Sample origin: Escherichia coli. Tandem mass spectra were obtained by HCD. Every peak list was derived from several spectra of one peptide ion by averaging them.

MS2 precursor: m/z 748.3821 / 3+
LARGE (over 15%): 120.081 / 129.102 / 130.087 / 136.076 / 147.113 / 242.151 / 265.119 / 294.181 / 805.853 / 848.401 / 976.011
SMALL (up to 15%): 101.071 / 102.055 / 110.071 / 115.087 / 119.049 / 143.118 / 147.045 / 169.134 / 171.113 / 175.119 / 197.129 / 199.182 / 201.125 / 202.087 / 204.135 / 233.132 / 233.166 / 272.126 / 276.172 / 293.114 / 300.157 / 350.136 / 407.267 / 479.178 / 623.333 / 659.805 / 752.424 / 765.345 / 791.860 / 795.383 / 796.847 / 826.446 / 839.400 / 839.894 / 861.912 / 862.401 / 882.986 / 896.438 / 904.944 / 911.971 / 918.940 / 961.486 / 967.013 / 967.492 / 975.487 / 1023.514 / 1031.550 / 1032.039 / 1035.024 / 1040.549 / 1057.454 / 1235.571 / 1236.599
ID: YEGEIIQSDRPGENILLFK with a sodium ion in place of a proton (+21.982 Da); the site is not settled, probability 0.99
Source protein: Lactaldehyde dehydrogenase (aldA, P25553); Residues: 122-140; Species: Escherichia coli
Peaks accounted for: immonium Y = 136.076, immonium F = 120.081, y1 = 147.113, a2 = 265.119, b14++ = 805.853, y1-H2O = 129.102, y1-NH3 = 130.087, y2 = 294.181, internal-IQ = 242.151, y17++ = 976.011, b2 = 293.114, b16++ = 918.940, b15++ = 862.401, y3++ = 204.135, y18++ = 1040.549, y14++ = 826.446, b3 = 350.136, immonium E = 102.055, y17-NH3++ = 967.492, y3 = 407.267, y15++ = 882.986, immonium Q = 101.071, y2-H2O = 276.172, b4 = 479.178, y17-H2O++ = 967.013, b14-H2O++ = 796.847, b17++ = 975.487, b9 = 1057.454, internal-GEI = 300.157, y18-NH3++ = 1032.039